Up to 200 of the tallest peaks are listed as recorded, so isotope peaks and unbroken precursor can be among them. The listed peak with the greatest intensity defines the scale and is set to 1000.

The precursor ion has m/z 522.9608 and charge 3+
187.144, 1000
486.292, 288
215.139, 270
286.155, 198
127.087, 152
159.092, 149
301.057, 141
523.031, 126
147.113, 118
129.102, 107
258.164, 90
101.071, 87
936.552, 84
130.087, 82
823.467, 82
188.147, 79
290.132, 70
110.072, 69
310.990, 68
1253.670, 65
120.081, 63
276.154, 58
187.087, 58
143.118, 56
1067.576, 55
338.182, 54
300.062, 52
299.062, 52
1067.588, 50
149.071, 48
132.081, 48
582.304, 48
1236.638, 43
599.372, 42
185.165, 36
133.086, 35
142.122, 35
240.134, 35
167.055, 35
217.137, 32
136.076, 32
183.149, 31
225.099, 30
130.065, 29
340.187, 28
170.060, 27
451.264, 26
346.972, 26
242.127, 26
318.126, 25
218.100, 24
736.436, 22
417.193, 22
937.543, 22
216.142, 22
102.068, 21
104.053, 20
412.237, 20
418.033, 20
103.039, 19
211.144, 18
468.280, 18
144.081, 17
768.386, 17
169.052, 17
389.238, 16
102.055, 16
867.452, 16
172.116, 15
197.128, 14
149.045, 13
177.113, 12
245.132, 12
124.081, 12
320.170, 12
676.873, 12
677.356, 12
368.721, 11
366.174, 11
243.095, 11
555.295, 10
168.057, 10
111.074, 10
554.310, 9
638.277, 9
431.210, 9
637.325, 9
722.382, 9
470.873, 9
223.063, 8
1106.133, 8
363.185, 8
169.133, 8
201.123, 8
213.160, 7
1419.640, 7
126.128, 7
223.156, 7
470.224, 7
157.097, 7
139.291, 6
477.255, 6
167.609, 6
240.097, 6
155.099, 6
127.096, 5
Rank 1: TLVWMLSHLPLEK
P(correct): 0.50
Other possibilities: TLVWMLSHLPIEK 0.50
The I/L forms fit the peaks equally well.
Identified fragments, taking the likeliest candidate: 187.144 (a2); 486.292 (y4); 215.139 (b2); 286.155 (int. VW); 159.092 (imm(W)); 147.113 (y1); 129.102 (y1-H2O); 936.552 (y8); 130.087 (y1-NH3); 823.467 (y7); 188.147 (a2 isotope); 290.132 (int. WM-CO); 110.072 (imm(H)); 1253.670 (y10); 276.154 (y2); 338.182 (int. LSH); 1067.588 (y9); 1236.638 (y10-NH3); 599.372 (y5); 185.165 (int. LV-CO); 217.137 (int. ML-CO); 183.149 (int. LP-CO); 225.099 (int. SH); 130.065 (y2-NH3 2+); 340.187 (int. PLE); 451.264 (int. LSHL); 318.126 (int. WM); 736.436 (y6); 417.193 (int. VWM); 216.142 (b2 isotope); 104.053 (imm(M)); 412.237 (y7 2+); 211.144 (int. LP); 468.280 (y4-H2O); 389.238 (y3); 102.055 (imm(E)); 197.128 (b2-H2O); 245.132 (int. ML); 320.170 (int. LSH-H2O); 676.873 (y11 2+); 368.721 (y6 2+); 111.074 (imm(H) isotope); 431.210 (int. WML); 201.123 (int. LS); 213.160 (int. LV)

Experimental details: Proteolytic enzyme: trypsin. Source instrument: Q Exactive. Peaks come from MaxQuant's processed lists, in which most multiply charged fragments are given as 1+.